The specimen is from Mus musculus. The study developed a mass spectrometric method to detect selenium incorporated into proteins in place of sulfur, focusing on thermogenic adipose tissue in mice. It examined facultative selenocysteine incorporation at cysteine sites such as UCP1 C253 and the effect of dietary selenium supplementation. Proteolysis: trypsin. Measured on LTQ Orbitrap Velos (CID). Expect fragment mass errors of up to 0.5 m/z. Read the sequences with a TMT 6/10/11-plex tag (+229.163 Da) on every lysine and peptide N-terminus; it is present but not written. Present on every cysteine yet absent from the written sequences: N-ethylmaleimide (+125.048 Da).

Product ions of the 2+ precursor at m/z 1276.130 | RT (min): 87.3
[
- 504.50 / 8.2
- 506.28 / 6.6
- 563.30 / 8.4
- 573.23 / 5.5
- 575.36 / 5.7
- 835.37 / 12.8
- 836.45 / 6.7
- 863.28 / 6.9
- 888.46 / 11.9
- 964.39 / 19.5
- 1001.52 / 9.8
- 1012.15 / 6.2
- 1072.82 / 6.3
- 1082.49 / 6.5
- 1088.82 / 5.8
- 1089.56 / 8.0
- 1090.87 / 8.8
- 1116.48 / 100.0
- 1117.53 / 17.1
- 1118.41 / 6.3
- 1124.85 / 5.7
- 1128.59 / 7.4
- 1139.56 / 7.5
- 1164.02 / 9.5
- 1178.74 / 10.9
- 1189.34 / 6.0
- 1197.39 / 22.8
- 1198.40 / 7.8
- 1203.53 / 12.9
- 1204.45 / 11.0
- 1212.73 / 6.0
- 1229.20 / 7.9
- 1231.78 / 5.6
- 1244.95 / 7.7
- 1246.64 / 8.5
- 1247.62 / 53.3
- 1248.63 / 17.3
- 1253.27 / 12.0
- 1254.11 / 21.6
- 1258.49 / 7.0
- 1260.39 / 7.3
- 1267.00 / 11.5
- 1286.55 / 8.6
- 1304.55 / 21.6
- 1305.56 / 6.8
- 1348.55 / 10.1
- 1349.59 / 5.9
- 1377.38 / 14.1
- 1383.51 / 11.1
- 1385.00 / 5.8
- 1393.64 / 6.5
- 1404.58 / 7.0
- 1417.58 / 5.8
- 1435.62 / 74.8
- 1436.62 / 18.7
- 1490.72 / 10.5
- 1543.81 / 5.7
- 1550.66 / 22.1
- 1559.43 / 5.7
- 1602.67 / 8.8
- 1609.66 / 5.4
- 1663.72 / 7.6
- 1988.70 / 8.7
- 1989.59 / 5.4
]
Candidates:
#1 FEGPCIDSTPWTTEEQK (confidence 0.99)
PTMs: only the fixed ones
Formula: C108[13C]8H173N23[15N]2O37S
Calculated mass: 2550.2354 Da
Matched intensity: 62%
Bonds covered: 10 of 16
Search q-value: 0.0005
Source protein: DnaJ homolog subfamily C member 2 (Dnajc2, P54103)
Residues: 544-560
Taxon: Mus musculus
Matched peaks:
1116.48  b(7)
1435.62  y(10)
1247.62  y(8)
1550.66  y(11)
1304.55  b(9)
964.39  y(6)
1436.62  y(10) M+1
1248.63  y(8) M+1
1117.53  b(7) M+1
1203.53  b(8)
888.46  b(5)
1267.00  parent-H2O++
1383.51  b(10)-H2O
1204.45  b(8) M+1
1348.55  y(9)
1001.52  b(6)
1988.70  y(14)
1286.55  b(9)-H2O
563.30  b(3)
504.50  y(2)
1663.72  y(12)
863.28  y(5)
1305.56  b(9) M+1
506.28  b(2)
1349.59  y(9) M+1
1417.58  y(10)-H2O
1989.59  y(14) M+1